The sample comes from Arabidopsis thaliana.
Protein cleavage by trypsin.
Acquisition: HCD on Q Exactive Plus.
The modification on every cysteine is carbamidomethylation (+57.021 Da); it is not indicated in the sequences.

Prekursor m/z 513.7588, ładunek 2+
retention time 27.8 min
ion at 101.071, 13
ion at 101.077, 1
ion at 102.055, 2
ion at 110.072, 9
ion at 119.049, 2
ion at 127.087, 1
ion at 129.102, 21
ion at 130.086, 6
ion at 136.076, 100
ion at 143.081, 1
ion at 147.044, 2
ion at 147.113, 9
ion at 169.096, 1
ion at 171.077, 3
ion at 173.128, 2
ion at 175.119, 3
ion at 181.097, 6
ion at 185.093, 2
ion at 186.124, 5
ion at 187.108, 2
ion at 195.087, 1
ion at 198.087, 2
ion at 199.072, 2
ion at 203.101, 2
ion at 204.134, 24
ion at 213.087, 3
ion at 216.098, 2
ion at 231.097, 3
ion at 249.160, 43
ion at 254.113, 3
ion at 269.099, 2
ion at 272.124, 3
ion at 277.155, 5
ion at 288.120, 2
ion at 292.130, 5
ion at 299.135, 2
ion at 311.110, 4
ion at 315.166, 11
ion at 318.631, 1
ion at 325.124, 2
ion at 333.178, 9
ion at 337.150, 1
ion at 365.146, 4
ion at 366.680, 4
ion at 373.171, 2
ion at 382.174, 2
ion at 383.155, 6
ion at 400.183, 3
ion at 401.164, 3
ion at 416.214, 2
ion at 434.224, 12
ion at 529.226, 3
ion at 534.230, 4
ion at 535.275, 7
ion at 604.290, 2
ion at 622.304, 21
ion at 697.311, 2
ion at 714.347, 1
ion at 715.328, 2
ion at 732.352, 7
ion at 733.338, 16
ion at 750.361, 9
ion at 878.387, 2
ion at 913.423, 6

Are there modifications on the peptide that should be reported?
No, there is none to report.

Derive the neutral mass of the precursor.
1025.503 Da, the result of (m/z minus 1.00728) times 2.

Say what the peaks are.
147.113 y1, 204.134 y2, 333.178 y3, 434.224 y4, 535.275 y5, 622.304 y6, 750.361 y7, 913.423 y8, 277.155 b2, 129.102 y1-H2O, 130.086 y1-NH3, 186.124 y2-H2O, 187.108 y2-NH3, 315.166 y3-H2O, 416.214 y4-H2O, 604.290 y6-H2O, 732.352 y7-H2O, 733.338 y7-NH3, 366.680 y7-H2O 2+, 249.160 a2, 185.093 int(TT-H2O), 198.087 int(QS-H2O), 203.101 int(TT), 213.087 int(TE-H2O), 216.098 int(QS), 231.097 int(TE), 288.120 int(TEG), 292.130 int(YQ), 101.071 Q immonium, 102.055 E immonium, 136.076 Y immonium

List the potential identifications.
LYQSTTEGK (prob. 0.99)